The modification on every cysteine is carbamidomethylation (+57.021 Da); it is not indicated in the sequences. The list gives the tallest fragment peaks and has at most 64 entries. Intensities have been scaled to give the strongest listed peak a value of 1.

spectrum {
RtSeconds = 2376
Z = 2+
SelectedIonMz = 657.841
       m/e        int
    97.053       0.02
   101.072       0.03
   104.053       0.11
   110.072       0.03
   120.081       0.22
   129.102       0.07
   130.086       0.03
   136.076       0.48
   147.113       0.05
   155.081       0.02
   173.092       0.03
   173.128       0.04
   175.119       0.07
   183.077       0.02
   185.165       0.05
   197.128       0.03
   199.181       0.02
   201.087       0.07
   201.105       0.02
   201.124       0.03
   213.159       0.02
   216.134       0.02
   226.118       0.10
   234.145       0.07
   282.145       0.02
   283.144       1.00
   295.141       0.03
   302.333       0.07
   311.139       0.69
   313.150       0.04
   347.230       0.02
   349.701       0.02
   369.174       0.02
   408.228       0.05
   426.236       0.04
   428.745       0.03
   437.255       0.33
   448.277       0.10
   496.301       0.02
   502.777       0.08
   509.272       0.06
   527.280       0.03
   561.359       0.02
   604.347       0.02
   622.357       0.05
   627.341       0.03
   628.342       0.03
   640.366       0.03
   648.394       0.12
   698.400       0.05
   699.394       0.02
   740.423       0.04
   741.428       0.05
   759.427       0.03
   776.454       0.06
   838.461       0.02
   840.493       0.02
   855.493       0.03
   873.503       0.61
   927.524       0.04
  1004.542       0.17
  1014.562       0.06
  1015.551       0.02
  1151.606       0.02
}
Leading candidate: YFMPQSITLSK (0.99)
Mods: none | Formula: C61H95N13O17S | Calculated monoisotopic mass: 1313.6690 Da | Residues whose order the peaks leave open: none
Fragment matches: 101.072: Imm-Q, 104.053: Imm-M, 120.081: Imm-F, 129.102: y1-H2O, 130.086: y1-NH3, 136.076: Imm-Y, 147.113: y1, 173.128: internal-SI-CO, 201.124: internal-SI, 216.134: y2-H2O, 226.118: internal-PQ, 234.145: y2, 283.144: a2, 295.141: internal-PQS-H2O, 311.139: b2, 313.150: internal-PQS, 347.230: y3, 426.236: internal-PQSI, 428.745: y8-NH3(2+), 437.255: y8(2+), 448.277: y4, 502.777: y9(2+), 527.280: internal-PQSIT, 561.359: y5, 640.366: internal-PQSITL, 648.394: y6, 759.427: y7-NH3, 776.454: y7, 855.493: y8-H2O, 873.503: y8, 1004.542: y9, 1151.606: y10

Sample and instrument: Derived from Giardia duodenalis assemblage B. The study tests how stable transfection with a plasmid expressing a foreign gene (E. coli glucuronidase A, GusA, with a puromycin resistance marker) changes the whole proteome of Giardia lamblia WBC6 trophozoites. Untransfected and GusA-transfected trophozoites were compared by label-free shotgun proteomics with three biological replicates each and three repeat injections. Experimental condition: strain: WBC6; material: trophozoites; genotype: wild type (untransfected); medium: modified TYI-S-33. enzyme=trypsin. The instrument was Q Exactive HF, and the fragmentation method was HCD.